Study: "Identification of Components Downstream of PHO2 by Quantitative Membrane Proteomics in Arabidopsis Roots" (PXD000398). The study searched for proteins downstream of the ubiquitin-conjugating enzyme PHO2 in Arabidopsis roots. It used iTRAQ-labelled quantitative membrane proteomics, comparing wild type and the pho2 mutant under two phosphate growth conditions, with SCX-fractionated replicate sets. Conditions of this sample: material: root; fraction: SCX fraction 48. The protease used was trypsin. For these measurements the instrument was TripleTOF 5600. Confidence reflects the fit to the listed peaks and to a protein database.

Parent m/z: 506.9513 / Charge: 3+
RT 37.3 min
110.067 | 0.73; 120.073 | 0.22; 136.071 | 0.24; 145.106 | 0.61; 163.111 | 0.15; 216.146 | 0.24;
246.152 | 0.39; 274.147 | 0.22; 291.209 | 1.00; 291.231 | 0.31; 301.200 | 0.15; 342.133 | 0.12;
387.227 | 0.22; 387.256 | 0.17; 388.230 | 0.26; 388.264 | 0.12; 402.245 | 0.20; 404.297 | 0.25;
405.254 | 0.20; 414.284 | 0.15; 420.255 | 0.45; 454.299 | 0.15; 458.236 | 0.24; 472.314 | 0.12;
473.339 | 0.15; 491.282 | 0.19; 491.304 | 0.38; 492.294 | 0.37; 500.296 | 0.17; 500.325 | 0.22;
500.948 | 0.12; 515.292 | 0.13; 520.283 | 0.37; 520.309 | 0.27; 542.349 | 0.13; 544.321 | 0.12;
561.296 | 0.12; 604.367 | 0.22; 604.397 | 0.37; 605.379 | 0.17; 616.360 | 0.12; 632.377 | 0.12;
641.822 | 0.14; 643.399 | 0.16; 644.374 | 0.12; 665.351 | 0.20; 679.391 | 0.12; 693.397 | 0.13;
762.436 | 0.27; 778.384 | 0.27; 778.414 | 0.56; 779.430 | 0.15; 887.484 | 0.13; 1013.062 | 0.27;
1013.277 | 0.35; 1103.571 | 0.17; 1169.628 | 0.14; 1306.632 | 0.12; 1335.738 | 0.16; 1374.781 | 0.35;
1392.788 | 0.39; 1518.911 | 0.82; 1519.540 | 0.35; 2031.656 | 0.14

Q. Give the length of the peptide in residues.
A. A total of 10 residues.

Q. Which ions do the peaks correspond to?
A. y2 420.255; y3 491.304; y3 2+ 246.152; y4 604.367; b1 274.147; b3 500.325; b5 778.414; b6 2+ 458.236; y2-H2O 402.245; parent-H2O 3+ 500.948

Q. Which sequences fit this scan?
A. (itraq4)-ELLYDHLAEK(itraq4)
Probability: 0.99

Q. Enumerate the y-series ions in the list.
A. y2, y3 and y4.

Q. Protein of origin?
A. Calcineurin-like metallo-phosphoesterase superfamily protein (At4g11800, F4JPS4), residues 371 to 380 (other genes whose proteins hold it: 2).

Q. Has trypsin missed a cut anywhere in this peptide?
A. No missed sites.